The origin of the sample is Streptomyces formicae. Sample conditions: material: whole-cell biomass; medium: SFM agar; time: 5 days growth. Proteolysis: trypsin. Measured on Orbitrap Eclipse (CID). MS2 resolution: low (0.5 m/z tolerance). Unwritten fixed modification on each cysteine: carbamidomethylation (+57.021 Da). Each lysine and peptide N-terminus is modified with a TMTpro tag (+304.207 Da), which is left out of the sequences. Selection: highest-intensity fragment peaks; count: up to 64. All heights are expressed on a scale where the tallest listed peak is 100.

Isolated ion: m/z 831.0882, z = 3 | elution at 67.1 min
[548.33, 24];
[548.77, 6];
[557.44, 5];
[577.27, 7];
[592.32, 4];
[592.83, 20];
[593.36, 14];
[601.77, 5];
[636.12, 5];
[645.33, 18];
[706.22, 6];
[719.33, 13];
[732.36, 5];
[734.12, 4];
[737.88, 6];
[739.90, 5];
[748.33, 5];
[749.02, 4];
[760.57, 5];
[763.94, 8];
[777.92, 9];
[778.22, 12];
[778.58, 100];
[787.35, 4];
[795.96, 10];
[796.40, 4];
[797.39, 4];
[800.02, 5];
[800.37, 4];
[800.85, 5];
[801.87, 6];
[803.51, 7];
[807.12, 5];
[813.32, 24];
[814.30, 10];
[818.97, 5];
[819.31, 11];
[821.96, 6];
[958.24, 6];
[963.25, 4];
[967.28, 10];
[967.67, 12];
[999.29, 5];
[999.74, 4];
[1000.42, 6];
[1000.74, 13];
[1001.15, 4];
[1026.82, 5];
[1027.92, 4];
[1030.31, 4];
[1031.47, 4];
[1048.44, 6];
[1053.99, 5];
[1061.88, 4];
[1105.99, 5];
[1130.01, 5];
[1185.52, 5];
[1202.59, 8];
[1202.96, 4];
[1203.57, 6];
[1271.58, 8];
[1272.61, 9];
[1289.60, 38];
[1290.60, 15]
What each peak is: {"y5": 577.27, "y13^2": 645.33, "y6": 706.22, "b4": 719.33, "y7": 819.31, "y20^2": 1000.74, "y10": 1048.44, "b9": 1202.59, "y13": 1289.60, "y13 13C": 1290.60}
Top hit: ADDIPLTTAPGSGTALETGEDR 0.90
Molecular formula: C98[13C]7H172N26[15N]2O41
Calculated mass: 2490.2410 Da
Share of listed intensity explained: 23%
Bond coverage: 7 of 21
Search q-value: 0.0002
Taxon: Streptomyces formicae
Observed mass: 2490.243 Da
Order taken from the database: A1-D2, D3-I4, P5-A9, P10-S12, G13-A15, T18-R22